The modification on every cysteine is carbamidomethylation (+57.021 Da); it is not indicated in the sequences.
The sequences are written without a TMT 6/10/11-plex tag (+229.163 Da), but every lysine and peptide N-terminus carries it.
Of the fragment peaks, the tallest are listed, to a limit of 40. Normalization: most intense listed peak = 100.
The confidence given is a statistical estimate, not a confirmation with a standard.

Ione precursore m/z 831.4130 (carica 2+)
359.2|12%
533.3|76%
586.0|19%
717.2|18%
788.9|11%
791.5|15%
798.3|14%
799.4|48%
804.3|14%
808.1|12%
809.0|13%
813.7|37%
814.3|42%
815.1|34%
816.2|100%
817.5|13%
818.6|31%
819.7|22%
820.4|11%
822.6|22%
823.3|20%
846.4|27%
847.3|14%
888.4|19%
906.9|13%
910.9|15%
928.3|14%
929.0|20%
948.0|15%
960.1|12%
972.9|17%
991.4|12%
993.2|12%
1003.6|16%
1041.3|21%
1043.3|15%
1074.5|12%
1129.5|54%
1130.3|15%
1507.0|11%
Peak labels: 359.2 is b1+ | 533.3 is y4+ | 717.2 is b4+ | 798.3 is y7-H2O+ | 816.2 is y7+ | 822.6 is precursor-H2O++ | 846.4 is b5+ | 847.3 is b5+ iso1 | 928.3 is y8-NH3+ | 1129.5 is b8+
Interpretation: ELNMEPADLMNR
Estimated confidence: fairly high, 90%
Competing matches: none found
Modified residues: only the fixed ones
Calculated monoisotopic mass: 1660.8116 Da
Explained intensity: 38%
Bonds covered: 4 of 11
Source protein: cGMP-specific 3',5'-cyclic phosphodiesterase (Pde5a, Q8CG03)
Neutral mass: 1660.811 Da
Residues whose order the peaks leave open: L2-M4, P6-D8, L9-R12

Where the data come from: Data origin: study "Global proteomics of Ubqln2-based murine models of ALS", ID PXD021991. The study covers Homo sapiens and Mus musculus. Sample details: material: hippocampus; tmt channels: Ubqln2 knockout and wild type littermates mixed; method: TMT10-plex SPS-MS3, Orbitrap Fusion; fraction: 12. Cleaved with trypsin. Frag. method: CID. Fragment masses are of low resolution, good to about 0.5 m/z.